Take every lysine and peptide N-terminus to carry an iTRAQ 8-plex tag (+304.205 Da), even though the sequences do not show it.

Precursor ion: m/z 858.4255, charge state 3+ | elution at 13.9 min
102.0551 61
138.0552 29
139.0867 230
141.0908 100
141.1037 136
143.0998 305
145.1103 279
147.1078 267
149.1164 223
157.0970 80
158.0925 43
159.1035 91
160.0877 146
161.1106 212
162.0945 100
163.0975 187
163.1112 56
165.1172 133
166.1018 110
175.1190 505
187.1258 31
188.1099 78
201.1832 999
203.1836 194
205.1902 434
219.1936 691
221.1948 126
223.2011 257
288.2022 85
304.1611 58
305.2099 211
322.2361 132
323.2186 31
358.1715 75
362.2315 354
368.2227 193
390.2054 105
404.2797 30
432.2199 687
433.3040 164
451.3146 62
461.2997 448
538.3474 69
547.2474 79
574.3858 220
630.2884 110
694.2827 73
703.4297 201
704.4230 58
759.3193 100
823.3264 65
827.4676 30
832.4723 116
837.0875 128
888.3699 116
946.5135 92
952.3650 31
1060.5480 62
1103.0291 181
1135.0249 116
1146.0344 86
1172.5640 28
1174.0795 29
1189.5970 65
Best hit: GVLEENNEKEEM(+15.99)DQER
Probability: 99%
PTMs: oxidation on M12
Precursor mass error: +0.4 ppm
Intensity explained: 35%
Cleavages seen: 15 of 15
Measured neutral mass: 2572.255 Da
Annotated peaks: 432.22 (y3) | 175.12 (y1) | 461.30 (b2) | 362.23 (b1) | 574.39 (b3) | 305.21 (intact tag) | 703.43 (b4) | 433.30 (a2) | 837.09 (prec-CH4SO+++) | 832.47 (b5) | 888.37 (y7-CH4SO) | 946.51 (b6) | 547.25 (y4) | 694.28 (y5) | 1189.60 (b8) | 823.33 (y6) | 1060.55 (b7) | 102.06 (Imm-E) | 304.16 (y2) | 158.09 (y1-NH3) | 952.37 (y7) | 1172.56 (b8-NH3)

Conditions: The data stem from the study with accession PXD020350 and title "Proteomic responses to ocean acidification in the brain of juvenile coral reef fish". Sample: Acanthochromis polyacanthus. Conditions of this sample: material: whole brain; time: juvenile, 5 weeks old; extract: protein, tryptic peptides, SCX fractionated; mixed channels: control and elevated CO2 (short-term, long-term, inter-generational) for sensitive and tolerant parental phenotypes. Digestion of the proteins employed trypsin. Acquisition was done on Q Exactive HF.